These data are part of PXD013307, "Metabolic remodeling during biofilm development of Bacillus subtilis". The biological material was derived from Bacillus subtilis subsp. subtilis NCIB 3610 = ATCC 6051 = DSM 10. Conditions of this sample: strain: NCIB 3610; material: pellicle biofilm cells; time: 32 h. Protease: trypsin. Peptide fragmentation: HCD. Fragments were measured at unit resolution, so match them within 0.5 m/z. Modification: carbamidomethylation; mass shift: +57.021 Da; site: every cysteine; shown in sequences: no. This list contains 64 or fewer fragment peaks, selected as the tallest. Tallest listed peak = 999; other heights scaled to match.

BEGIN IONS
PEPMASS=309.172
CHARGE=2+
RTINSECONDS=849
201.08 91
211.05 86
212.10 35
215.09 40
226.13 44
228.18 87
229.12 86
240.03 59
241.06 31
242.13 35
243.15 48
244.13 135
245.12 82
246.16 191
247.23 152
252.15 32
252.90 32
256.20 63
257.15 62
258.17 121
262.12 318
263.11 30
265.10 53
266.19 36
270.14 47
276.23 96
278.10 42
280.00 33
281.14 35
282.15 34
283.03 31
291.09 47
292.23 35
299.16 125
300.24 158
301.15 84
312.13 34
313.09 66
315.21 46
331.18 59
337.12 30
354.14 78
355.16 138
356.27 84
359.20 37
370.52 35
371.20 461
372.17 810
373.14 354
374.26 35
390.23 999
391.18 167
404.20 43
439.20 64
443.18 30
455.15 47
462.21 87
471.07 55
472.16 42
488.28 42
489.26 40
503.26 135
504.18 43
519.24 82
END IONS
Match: GLGGASR, weak, 55%; or GGLGASR, very weak, 20%
Peak labels, assuming the first: {"b3": 228.18, "y2-18": 244.13, "y2": 262.12, "parent-18^2": 300.24, "y4": 390.23, "y4 13C": 391.18, "b6": 443.18}